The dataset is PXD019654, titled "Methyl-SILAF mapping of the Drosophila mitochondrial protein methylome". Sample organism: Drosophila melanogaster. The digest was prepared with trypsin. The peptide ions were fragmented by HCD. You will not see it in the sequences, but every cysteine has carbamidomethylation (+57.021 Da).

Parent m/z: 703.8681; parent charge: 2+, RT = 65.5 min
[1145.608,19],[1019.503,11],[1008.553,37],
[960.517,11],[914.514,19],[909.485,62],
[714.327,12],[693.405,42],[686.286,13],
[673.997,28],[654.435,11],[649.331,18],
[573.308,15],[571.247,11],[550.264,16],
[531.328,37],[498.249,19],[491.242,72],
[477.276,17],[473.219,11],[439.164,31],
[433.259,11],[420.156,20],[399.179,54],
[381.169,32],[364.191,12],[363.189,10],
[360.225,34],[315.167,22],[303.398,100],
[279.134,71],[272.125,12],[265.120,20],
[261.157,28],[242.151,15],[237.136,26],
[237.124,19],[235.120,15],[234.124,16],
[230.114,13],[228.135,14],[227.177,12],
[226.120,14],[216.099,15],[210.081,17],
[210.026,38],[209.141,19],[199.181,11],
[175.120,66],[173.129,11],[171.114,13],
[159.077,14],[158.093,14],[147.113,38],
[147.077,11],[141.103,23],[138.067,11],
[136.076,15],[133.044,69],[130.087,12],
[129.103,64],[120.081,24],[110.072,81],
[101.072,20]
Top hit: NFHVSEPHVVNK
Estimated confidence: 0.99
Other possibilities: -
PTMs: none
Monoisotopic mass: 1405.7102 Da
Precursor mass error: +8.1 ppm
Share of listed intensity explained: 36%
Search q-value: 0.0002
Protein match: Large ribosomal subunit protein mL39 (mRpL39, Q9VUJ0)
Position in protein: 122-133
Protein's organism: Drosophila melanogaster
Termini: one end was not made by the enzyme
Residues the ladder does not order: N1-F2, S5-E6, P7-V9
What each peak is: imm(H) (110.072), imm(F) (120.081), y1-H2O (129.103), y1-NH3 (130.087), y1 (147.113), a2 (234.124), y2 (261.157), y3 (360.225), b3-H2O (381.169), b3 (399.179), int PHVV (433.259), b4 (498.249), y10^2+ (573.308), y6 (693.405), b6 (714.327), y8 (909.485), y9 (1008.553), y10 (1145.608)